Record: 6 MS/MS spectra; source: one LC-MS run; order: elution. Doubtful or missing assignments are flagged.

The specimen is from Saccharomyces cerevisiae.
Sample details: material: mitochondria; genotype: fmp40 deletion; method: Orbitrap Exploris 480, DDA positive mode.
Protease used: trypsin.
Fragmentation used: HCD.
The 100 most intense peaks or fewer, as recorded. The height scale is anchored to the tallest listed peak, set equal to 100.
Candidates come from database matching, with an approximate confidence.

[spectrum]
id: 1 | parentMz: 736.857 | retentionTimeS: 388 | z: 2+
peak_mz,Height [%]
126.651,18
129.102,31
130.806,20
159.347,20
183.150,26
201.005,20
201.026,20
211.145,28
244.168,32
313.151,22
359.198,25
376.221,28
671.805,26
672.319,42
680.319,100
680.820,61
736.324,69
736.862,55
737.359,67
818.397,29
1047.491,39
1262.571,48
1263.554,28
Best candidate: LPSQNN(+0.98)NEAQQTK (0.55); or LPSQN(+0.98)NNEAQQTK (0.25); or LPSQNNN(+0.98)EAQQTK (0.10)
These differ only in where the modification sits.
Labelled peaks for the first candidate:
y(1)-H2O: 129.102
a(2): 183.150
b(2): 211.145
int. PSQ: 313.151
y(3)-NH3: 359.198
y(3): 376.221
y(12)-NH3(2+): 671.805
y(12)(2+): 680.319
y(12)(2+) isotope: 680.820
precursor(2+): 736.862
precursor(2+) isotope: 737.359
y(7): 818.397
y(9): 1047.491
y(11): 1262.571

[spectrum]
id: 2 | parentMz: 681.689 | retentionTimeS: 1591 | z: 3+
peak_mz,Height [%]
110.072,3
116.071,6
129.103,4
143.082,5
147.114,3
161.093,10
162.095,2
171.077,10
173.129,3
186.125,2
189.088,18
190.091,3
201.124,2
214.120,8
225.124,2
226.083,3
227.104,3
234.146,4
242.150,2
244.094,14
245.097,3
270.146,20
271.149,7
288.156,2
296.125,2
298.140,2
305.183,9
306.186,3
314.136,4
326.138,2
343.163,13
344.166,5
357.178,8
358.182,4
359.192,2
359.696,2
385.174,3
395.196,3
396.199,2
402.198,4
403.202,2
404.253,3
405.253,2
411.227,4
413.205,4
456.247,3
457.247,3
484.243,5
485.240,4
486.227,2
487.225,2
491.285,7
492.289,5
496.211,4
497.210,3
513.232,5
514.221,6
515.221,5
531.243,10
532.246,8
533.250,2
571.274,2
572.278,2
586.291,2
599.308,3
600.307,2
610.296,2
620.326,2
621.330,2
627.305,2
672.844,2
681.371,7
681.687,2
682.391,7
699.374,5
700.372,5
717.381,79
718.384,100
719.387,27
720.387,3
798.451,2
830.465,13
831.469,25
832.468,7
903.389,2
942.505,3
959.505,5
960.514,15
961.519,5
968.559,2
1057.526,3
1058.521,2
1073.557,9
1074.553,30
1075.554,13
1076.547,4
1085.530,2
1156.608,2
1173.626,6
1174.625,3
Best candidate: RSENVIVLGHDGSVVEM(+15.99)GK picked at isotope +1 (0.55)
Labelled peaks:
imm(H): 110.072
y(1)-H2O: 129.103
y(1): 147.114
y(2)-H2O: 186.125
b(4): 487.225
b(5): 586.291
y(17)(3+): 600.307
b(6): 699.374
b(6) isotope: 700.372
b(7): 798.451
b(9): 968.559

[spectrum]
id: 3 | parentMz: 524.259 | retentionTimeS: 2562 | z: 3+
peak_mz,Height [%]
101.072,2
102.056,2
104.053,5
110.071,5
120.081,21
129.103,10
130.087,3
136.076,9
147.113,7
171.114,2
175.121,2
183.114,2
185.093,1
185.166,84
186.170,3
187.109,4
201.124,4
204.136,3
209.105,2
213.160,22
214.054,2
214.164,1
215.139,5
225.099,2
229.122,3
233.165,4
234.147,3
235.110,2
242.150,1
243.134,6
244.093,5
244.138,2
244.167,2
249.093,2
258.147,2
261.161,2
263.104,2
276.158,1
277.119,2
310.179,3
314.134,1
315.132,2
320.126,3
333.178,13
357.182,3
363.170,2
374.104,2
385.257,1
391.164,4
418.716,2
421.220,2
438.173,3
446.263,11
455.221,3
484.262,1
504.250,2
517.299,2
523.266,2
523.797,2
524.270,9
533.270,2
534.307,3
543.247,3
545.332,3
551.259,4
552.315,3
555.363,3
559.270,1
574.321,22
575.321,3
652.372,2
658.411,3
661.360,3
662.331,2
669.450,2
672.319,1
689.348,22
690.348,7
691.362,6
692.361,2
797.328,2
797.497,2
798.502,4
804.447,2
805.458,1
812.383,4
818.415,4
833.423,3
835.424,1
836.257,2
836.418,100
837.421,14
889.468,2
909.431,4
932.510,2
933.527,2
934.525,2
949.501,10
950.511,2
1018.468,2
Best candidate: AHNN(+0.98)IMDINEAISK (0.50); or AHN(+0.98)NIMDINEAISK (0.40)
These differ only in where the modification sits.
Labelled peaks for the first candidate:
imm(E): 102.056
imm(M): 104.053
imm(H): 110.071
y(1)-H2O: 129.103
y(1)-NH3: 130.087
y(1): 147.113
y(4)-NH3(2+): 201.124
b(2): 209.105
y(2): 234.147
b(4): 438.173
a(5): 523.266
b(5): 551.259
y(6): 661.360
b(7): 797.328
y(8): 889.468

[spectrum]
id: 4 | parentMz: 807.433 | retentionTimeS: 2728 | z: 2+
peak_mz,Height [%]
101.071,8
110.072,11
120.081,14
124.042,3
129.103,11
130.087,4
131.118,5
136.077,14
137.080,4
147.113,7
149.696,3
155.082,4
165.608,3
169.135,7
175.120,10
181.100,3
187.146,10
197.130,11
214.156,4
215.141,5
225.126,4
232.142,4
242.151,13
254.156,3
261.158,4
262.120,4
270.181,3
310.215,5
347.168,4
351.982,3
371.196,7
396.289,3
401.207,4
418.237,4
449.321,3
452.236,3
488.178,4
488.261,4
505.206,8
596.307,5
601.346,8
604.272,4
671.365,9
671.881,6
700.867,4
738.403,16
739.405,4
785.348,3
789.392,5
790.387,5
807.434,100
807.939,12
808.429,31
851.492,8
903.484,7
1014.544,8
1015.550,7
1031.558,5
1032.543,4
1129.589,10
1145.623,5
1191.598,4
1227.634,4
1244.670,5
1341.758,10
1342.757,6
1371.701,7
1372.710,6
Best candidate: LQELDYIHLNAQR picked at isotope +1 (0.99)
Calculated mass: 1611.8369 Da | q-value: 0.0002
Labelled peaks:
imm(Q): 101.071
imm(H): 110.072
imm(Y): 136.077
imm(Y) isotope: 137.080
y(1): 175.120
a(2): 214.156
b(2)-NH3: 225.126
b(2): 242.151
b(3): 371.196
y(4): 488.261
y(5): 601.346
y(6): 738.403
y(6) isotope: 739.405
y(7): 851.492
y(8): 1014.544
y(8) isotope: 1015.550
y(9): 1129.589
y(11): 1371.701
y(11) isotope: 1372.710

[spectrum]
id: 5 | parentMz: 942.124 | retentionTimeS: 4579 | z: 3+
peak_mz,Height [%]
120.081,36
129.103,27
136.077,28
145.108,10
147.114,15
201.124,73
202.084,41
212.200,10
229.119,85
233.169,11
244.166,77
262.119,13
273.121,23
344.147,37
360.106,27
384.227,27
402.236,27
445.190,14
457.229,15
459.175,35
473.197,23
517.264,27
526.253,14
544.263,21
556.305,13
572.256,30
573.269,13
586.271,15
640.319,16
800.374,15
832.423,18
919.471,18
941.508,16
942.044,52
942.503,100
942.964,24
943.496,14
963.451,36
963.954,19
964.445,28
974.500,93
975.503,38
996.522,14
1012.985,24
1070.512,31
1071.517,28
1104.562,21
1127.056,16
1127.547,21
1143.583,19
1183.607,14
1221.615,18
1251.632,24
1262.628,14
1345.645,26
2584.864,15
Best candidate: VEDDLLDVFNSSMEQKPVNFN(+0.98)GTPK (0.98)
Calculated mass: 2823.3273 Da | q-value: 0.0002
Labelled peaks:
imm(F): 120.081
y(1)-H2O: 129.103
y(1): 147.114
a(2): 201.124
int. NS: 202.084
b(2): 229.119
y(2): 244.166
int. FN: 262.119
b(3): 344.147
int. EDD: 360.106
y(4)-H2O: 384.227
y(4): 402.236
int. DDLL: 457.229
b(4): 459.175
y(5): 517.264
a(5): 544.263
b(5): 572.256
int. PVNFN(+0.98): 573.269
b(7): 800.374
y(17)(2+): 963.451
y(17)(2+) isotope: 963.954
y(9): 974.500
y(9) isotope: 975.503
y(18)(2+): 1012.985
y(19)(2+): 1070.512
y(20)(2+): 1127.056
y(21)(2+): 1183.607

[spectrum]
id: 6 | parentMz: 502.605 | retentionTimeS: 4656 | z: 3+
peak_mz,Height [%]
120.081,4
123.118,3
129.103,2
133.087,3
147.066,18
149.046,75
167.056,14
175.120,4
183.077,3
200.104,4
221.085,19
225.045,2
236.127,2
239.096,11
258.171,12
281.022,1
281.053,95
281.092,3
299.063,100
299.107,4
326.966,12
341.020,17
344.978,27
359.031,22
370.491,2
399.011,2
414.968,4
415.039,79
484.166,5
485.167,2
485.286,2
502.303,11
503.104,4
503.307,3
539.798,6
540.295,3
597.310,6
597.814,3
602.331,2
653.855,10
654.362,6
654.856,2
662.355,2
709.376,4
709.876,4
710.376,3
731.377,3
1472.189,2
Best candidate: AQLDLVIEALNER and a sodium ion in place of a proton (+21.982 Da), position not fixed by the fragments (0.40)
Labelled peaks:
y(1): 175.120
b(2)-NH3: 183.077
b(2): 200.104
y(10)(2+): 597.310
y(10)(2+) isotope: 597.814
y(5): 602.331
y(11)(2+): 653.855
y(11)(2+) isotope: 654.362
b(6): 662.355
y(12)-NH3(2+): 709.376
y(12)-NH3(2+) isotope: 709.876
y(12)-NH3(2+) 2nd isotope: 710.376
y(6): 731.377